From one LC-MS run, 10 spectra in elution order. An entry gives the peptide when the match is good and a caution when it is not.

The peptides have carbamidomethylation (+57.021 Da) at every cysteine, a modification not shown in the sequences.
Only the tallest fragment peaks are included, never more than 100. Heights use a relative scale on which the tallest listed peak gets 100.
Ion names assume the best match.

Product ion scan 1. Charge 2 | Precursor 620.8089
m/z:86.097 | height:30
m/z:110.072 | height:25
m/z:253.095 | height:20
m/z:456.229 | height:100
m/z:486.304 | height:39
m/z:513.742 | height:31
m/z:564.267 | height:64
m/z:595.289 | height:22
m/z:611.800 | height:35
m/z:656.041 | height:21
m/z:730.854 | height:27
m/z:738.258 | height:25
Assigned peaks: immonium L/I at 86.097, immonium H at 110.072, DH internal at 253.095, y6++ at 456.229, y3 at 486.304, y7++ at 513.742, y8++ at 564.267, b5 at 595.289, p-H2O++ at 611.800
ID: ITDHQCPK(gg)K, probability 60%; ITDHQCPKK(gg), probability 35%
Neutral mass: 1239.603 Da

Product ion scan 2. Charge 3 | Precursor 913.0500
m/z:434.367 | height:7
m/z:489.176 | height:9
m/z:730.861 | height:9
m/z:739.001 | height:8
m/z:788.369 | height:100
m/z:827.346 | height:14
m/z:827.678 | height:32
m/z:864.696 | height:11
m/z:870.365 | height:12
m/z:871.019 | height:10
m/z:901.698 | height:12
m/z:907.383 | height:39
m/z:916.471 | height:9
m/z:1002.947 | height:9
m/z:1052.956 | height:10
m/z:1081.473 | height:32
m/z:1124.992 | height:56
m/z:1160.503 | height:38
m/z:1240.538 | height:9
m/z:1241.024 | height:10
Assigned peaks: b5 at 489.176, y7 at 788.369, y20+++ at 827.346, y20+++ 13C at 827.678, y21+++ at 870.365, p-NH3+++ at 907.383, y8 at 916.471, y16++ at 1052.956, y17++ at 1081.473, y18++ at 1124.992, y19++ at 1160.503, y20++ at 1240.538
ID: GAECASGTCCHECK(gg)VKPAGEVCR, probability 80%; GAECASGTCCHECKVK(gg)PAGEVCR, probability 10%
Neutral mass: 2736.128 Da

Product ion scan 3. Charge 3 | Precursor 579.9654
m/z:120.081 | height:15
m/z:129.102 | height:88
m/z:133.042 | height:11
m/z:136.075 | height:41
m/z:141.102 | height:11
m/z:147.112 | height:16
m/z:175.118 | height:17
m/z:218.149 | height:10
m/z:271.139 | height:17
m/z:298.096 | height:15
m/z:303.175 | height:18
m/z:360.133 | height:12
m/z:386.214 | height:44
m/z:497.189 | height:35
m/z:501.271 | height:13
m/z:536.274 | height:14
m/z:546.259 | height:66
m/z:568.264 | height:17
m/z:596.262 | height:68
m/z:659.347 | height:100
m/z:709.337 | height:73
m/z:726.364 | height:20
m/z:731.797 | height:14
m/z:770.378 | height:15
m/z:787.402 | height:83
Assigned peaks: immonium C(cam) at 133.042, y1 at 175.118, b2 at 298.096, y2 at 303.175, CQA internal at 360.133, b4 at 497.189, y4 at 546.259, a5 at 568.264, b5 at 596.262, y5 at 659.347, b6 at 709.337, y6-NH3 at 770.378, y6 at 787.402
ID: HCQAVLK(gg)QLNEQR, probability 99%
Precursor mass error: +0.2 ppm | Matched intensity: 64% | Neutral mass: 1736.874 Da

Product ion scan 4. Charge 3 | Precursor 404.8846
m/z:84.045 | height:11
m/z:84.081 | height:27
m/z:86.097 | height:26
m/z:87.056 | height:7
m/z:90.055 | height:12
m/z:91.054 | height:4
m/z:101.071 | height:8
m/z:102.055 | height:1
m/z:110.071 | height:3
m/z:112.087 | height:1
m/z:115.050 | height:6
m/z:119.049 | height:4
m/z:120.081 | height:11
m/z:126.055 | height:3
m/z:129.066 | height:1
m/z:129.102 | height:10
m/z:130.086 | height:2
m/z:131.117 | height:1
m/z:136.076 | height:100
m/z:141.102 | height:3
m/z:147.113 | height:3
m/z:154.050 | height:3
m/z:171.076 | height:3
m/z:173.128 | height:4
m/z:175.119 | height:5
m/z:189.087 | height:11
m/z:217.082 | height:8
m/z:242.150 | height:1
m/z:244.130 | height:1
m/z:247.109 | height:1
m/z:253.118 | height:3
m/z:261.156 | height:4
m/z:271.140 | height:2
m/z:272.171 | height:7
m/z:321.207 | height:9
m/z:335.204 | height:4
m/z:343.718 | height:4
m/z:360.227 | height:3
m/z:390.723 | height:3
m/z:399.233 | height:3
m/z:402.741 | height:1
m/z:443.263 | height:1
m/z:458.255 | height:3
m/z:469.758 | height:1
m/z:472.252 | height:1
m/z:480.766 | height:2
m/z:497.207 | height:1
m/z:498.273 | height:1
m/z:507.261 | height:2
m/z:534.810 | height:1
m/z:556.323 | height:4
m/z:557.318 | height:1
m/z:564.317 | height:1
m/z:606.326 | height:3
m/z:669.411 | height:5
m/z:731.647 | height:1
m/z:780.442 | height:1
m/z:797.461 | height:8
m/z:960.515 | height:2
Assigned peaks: immonium Q-NH3 at 84.045, immonium K-NH3 at 84.081, immonium L/I at 86.097, immonium N at 87.056, y1 at 90.055, immonium Q at 101.071, immonium Y at 136.076, LQ internal at 242.150, y2 at 253.118, b5++ at 335.204, b6-NH3++ at 390.723, b6++ at 399.233, b7-NH3++ at 472.252, b7++ at 480.766, b4 at 556.323, b5 at 669.411, b6-NH3 at 780.442, b6 at 797.461, b7 at 960.515
ID: KK(gg)ANLQYYA, probability 85%; K(gg)KANLQYYA, probability 15%
Precursor mass error: +1.7 ppm | Matched intensity: 63% | Neutral mass: 1211.632 Da

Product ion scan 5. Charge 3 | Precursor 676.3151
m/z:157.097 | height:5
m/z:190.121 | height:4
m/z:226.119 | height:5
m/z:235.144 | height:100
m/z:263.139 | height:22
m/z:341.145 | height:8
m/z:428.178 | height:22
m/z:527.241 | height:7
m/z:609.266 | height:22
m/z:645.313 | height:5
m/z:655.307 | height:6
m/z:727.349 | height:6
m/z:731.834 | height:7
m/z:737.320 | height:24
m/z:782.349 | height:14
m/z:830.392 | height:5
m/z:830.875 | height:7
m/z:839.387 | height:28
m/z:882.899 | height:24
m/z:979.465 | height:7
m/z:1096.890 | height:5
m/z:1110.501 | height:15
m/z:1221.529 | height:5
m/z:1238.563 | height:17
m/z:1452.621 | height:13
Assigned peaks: PQ internal at 226.119, a2 at 235.144, b2 at 263.139, PQD internal at 341.145, SPQD internal at 428.178, y5 at 609.266, y6 at 737.320, y12-NH3++ at 782.349, y13-NH3++ at 830.875, y13++ at 839.387, y14++ at 882.899, y7 at 979.465, y8 at 1110.501, y9-NH3 at 1221.529, y9 at 1238.563
ID: YVSPQDVQMK(gg)QSCNTK, probability 90%
Precursor mass error: -0.7 ppm | Matched intensity: 84% | Neutral mass: 2025.923 Da

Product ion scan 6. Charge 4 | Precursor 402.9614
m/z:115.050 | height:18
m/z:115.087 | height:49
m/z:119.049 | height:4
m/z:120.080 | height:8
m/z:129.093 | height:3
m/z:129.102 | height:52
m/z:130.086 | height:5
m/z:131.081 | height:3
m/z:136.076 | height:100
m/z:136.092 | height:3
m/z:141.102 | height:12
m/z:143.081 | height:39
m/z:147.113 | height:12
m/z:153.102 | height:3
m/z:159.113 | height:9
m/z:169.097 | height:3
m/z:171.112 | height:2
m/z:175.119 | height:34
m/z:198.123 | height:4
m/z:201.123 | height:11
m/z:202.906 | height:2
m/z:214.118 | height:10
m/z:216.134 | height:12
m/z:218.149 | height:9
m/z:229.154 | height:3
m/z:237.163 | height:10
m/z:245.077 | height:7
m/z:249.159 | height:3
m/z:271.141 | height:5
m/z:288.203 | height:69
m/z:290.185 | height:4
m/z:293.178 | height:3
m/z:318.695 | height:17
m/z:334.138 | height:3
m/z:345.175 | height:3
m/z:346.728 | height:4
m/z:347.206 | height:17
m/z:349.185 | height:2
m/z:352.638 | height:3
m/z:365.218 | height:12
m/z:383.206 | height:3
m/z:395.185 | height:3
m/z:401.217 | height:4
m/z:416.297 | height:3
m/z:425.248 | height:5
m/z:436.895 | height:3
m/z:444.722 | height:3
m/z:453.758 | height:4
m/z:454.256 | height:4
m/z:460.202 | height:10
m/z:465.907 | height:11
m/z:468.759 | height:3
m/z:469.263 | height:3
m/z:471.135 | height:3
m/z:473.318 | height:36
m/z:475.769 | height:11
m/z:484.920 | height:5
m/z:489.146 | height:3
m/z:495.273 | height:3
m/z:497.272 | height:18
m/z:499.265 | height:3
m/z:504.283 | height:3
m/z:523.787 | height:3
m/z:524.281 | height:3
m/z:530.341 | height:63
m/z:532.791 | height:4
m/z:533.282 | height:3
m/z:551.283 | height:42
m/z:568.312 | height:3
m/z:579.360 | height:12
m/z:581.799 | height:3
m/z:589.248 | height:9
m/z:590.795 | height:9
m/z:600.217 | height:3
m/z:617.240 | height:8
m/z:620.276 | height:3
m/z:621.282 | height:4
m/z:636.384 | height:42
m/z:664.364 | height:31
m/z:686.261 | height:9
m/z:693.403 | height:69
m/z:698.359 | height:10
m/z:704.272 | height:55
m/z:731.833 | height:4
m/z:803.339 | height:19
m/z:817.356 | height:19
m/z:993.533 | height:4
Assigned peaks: immonium Y at 136.076, y2-NH3++ at 136.092, a2 at 159.113, b2-H2O at 169.097, y1 at 175.119, y2 at 288.203, SKE internal at 345.175, y4++ at 347.206, SKED internal at 460.202, EDED internal at 489.146, y3 at 530.341, y4 at 693.403, b7 at 803.339
ID: VSKEDEDIYK(gg)LR, probability 85%; VSK(gg)EDEDIYKLR, probability 5%
Precursor mass error: +0.6 ppm | Matched intensity: 35% | Neutral mass: 1607.816 Da

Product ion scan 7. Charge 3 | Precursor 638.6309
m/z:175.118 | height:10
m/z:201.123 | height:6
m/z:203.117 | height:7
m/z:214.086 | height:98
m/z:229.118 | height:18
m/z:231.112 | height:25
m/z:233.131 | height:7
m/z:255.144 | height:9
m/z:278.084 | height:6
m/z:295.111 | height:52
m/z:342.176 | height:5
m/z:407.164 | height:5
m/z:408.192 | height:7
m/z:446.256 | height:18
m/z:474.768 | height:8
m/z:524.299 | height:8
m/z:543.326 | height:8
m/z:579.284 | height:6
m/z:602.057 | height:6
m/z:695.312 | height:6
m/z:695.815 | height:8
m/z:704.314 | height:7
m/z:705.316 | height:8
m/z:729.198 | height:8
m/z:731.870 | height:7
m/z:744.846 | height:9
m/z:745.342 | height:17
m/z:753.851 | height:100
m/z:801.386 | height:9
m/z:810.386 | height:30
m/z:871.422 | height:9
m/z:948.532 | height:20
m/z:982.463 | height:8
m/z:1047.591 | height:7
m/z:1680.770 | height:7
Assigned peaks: b2-CH4SO at 231.112, y2 at 255.144, b2 at 295.111, y3 at 342.176, PGDH internal at 407.164, b3 at 408.192, y12++ at 705.316, y13-H2O++ at 744.846, y13-NH3++ at 745.342, y13++ at 753.851, y14-H2O++ at 801.386, y14++ at 810.386, y7 at 871.422, y8-NH3 at 982.463
ID: FM(ox)LPGDHTQGEK(gg)TSHV, probability 90%
Precursor mass error: -1.5 ppm | Matched intensity: 52% | Neutral mass: 1912.871 Da

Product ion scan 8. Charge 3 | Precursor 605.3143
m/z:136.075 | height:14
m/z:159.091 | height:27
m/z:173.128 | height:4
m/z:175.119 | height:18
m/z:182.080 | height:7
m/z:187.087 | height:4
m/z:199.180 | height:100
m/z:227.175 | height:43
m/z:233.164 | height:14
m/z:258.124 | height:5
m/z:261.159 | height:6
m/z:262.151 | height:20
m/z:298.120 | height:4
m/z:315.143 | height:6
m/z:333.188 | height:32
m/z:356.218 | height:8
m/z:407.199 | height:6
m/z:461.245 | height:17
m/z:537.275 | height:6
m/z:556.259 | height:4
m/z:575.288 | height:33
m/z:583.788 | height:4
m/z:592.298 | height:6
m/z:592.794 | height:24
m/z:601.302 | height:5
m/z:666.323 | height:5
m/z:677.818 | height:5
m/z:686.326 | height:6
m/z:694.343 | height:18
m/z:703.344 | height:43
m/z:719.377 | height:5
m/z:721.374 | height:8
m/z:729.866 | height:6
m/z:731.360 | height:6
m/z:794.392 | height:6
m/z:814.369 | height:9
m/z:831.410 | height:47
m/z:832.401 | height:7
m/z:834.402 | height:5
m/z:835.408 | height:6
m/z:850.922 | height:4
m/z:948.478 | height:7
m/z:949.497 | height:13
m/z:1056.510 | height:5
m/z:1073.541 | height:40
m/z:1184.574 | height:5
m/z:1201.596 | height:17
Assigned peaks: immonium W at 159.091, y1 at 175.119, a2 at 199.180, b2 at 227.175, AW internal at 258.124, y2 at 262.151, WQ internal at 315.143, y3 at 333.188, b3 at 356.218, y7-H2O++ at 407.199, y4 at 461.245, y8++ at 537.275, y5 at 575.288, y9-H2O++ at 592.298, y9-NH3++ at 592.794, y9++ at 601.302, y6-NH3 at 686.326, y10++ at 694.343, y6 at 703.344, y11++ at 729.866, y12++ at 794.392, y7-NH3 at 814.369, y7 at 831.410, y13++ at 850.922, y8-NH3 at 1056.510, y8 at 1073.541, y9-NH3 at 1184.574, y9 at 1201.596
ID: LLEAWQK(gg)QQNQASR, probability 99%
Precursor mass error: -1.1 ppm | Matched intensity: 82% | Neutral mass: 1812.921 Da

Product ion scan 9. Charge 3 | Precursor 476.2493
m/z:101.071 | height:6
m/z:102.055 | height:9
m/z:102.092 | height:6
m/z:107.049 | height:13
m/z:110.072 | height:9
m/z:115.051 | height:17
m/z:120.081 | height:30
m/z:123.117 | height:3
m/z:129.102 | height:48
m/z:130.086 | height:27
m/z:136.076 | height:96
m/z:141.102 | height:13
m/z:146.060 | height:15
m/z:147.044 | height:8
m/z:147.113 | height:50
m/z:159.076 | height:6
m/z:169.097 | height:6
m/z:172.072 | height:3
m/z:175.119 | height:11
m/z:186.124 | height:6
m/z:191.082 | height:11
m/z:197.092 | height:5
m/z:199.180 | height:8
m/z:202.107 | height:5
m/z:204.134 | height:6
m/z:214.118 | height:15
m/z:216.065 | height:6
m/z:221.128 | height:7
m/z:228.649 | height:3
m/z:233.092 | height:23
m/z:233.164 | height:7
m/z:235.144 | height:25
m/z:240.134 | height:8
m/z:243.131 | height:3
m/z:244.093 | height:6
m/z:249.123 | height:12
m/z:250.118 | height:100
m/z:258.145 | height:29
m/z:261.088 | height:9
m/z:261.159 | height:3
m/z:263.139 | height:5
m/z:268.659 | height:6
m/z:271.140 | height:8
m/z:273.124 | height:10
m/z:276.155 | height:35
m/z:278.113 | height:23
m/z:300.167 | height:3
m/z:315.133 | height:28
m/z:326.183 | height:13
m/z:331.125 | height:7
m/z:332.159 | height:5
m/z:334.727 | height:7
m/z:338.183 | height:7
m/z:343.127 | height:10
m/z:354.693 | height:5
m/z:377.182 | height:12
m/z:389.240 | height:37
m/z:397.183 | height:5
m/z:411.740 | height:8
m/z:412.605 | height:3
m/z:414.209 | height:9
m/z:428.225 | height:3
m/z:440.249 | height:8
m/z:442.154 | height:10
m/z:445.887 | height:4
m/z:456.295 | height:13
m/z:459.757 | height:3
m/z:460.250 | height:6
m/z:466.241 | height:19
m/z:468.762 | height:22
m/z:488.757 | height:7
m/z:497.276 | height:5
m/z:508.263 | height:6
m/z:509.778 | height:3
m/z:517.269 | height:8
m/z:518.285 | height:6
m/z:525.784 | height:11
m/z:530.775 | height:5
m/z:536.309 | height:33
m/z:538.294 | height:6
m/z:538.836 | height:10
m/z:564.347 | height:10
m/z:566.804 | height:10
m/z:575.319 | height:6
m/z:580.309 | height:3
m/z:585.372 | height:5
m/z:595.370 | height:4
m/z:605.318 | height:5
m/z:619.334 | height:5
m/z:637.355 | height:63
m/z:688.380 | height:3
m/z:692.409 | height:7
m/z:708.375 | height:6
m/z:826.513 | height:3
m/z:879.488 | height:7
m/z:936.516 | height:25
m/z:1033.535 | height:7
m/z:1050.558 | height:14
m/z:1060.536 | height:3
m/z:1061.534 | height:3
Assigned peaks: immonium E at 102.055, immonium F at 120.081, y1-H2O at 129.102, y1-NH3 at 130.086, immonium Y at 136.076, y1 at 147.113, NG internal at 172.072, VN-CO internal at 186.124, VN internal at 214.118, TF-CO internal at 221.128, FL-CO internal at 233.164, YV-CO internal at 235.144, TF internal at 249.123, a2 at 250.118, y2-H2O at 258.145, b2-NH3 at 261.088, FL internal at 261.159, YV internal at 263.139, y4++ at 268.659, VNG internal at 271.140, y2 at 276.155, b2 at 278.113, GK(gg) internal at 300.167, b3 at 377.182, y3 at 389.240, NGK(gg) internal at 414.209, y6++ at 440.249, y7-H2O++ at 459.757, y7-NH3++ at 460.250, y7++ at 468.762, y8-NH3++ at 517.269, y8++ at 525.784, y4 at 536.309, y9-NH3++ at 566.804, y9++ at 575.319, y5 at 637.355, y6 at 879.488, y7 at 936.516, y8-NH3 at 1033.535, y8 at 1050.558
ID: NYVNGK(gg)TFLEK, probability 99%
Precursor mass error: +0.6 ppm | Matched intensity: 64% | Neutral mass: 1425.726 Da

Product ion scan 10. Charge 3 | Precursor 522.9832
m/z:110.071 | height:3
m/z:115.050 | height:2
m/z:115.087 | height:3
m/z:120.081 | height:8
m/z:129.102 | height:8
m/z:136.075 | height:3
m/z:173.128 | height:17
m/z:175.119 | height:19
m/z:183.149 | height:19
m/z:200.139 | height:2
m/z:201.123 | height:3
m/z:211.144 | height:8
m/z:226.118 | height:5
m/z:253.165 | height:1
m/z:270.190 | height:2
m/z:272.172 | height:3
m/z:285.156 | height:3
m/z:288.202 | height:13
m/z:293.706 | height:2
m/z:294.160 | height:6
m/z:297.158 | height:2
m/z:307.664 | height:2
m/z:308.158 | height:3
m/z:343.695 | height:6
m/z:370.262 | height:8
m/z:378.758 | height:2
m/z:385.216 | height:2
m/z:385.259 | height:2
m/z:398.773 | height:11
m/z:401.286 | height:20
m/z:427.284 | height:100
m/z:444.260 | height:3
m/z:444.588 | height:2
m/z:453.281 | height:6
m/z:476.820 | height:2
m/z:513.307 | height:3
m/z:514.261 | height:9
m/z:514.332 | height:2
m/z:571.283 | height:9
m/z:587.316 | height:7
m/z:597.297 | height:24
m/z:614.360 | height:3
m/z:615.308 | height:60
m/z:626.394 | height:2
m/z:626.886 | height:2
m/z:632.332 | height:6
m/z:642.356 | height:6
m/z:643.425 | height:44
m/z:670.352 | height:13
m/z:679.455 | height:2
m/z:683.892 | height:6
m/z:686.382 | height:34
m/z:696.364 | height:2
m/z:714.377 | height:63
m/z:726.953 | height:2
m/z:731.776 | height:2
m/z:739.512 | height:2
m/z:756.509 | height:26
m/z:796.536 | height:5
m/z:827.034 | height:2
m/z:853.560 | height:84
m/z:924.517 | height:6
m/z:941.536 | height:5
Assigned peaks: TV-CO internal at 173.128, y1 at 175.119, PL-CO internal at 183.149, TV internal at 201.123, PL internal at 211.144, b2-NH3 at 253.165, b2 at 270.190, y2 at 288.202, b5++ at 308.158, y5++ at 378.758, b3 at 385.216, y3 at 401.286, y6++ at 427.284, PLK(gg) internal at 453.281, y7++ at 476.820, b4 at 514.261, a5 at 587.316, b5-H2O at 597.297, b5 at 615.308, y4-NH3 at 626.394, y4 at 643.425, a6 at 686.382, b6-H2O at 696.364, b6 at 714.377, y5 at 756.509, y6 at 853.560, b8 at 924.517
ID: LRDETVPLK(gg)IIR, probability 99%
Precursor mass error: +1.6 ppm | Matched intensity: 79% | Neutral mass: 1565.928 Da

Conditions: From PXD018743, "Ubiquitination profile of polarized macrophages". Species of origin: Mus musculus. Sample details: material: macrophages; treatment: interleukin-4; extract: K-ε-GG ubiquitin remnant peptide enrichment. Proteins were proteolysed with trypsin. Acquisition details: instrument Q Exactive, fragmentation HCD.